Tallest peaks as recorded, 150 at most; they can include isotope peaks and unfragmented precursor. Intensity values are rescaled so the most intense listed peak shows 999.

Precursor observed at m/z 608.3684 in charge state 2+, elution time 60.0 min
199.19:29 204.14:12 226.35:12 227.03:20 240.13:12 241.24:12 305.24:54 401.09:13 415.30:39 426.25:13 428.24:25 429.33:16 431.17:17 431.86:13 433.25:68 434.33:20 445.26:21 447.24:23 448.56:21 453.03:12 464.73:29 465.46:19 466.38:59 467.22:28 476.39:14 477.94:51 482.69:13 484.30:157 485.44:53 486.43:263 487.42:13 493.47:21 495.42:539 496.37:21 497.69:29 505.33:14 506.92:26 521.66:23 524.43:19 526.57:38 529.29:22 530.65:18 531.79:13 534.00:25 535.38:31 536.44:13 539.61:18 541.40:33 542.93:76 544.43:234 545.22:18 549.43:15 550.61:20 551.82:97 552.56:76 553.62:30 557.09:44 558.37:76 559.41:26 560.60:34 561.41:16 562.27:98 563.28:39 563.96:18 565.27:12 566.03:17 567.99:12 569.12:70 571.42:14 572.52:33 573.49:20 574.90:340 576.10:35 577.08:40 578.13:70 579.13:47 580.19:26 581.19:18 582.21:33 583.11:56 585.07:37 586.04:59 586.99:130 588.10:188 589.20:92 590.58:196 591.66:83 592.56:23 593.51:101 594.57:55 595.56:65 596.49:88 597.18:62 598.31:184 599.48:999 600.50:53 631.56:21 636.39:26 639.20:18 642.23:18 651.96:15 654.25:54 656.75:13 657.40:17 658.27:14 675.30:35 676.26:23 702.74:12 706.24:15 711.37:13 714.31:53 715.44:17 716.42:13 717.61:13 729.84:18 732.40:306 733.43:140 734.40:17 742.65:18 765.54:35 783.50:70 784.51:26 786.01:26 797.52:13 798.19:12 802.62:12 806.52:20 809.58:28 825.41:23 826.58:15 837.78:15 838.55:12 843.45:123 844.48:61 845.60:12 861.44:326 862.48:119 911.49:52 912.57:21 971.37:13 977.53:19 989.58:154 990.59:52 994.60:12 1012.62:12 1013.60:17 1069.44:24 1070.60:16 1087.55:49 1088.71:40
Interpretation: ILKEGIEKTGK [99%]
PTMs: none
Chemical formula: C54H98N14O17
Calculated monoisotopic mass: 1214.7234 Da
Precursor error: -1.0 ppm
Share of listed intensity explained: 46%
Neutral mass: 1214.722 Da
Ions assigned: 199.19 a2, 305.24 y3, 433.25 y4, 434.33 y4 13C, 484.30 b4, 485.44 b4 13C, 486.43 y9-H2O++, 495.42 y9++, 541.40 b5, 551.82 y10++, 562.27 y5, 563.28 y5 13C, 599.48 precursor-H2O++, 636.39 b6-H2O, 675.30 y6, 732.40 y7, 733.43 y7 13C, 783.50 b7, 784.51 b7 13C, 843.45 y8-H2O, 861.44 y8, 862.48 y8 13C, 911.49 b8, 912.57 b8 13C, 989.58 y9, 990.59 y9 13C

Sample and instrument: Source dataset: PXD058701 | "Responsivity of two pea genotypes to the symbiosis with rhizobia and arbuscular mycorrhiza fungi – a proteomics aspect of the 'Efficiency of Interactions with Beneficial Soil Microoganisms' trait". organism=Lathyrus oleraceus. Experimental condition: strain: k-8274 (cv. Vendevil, highly responsive); material: root; treatment: Rhizobium leguminosarum bv. viciae RCAM 1026 + arbuscular mycorrhizal fungi; time: 4 weeks growth; medium: non-sterile soil. The protein sample was treated with trypsin for digestion. Fragmentation was carried out by CID, with LTQ Orbitrap as the instrument. Fragment tolerance: 0.5 m/z.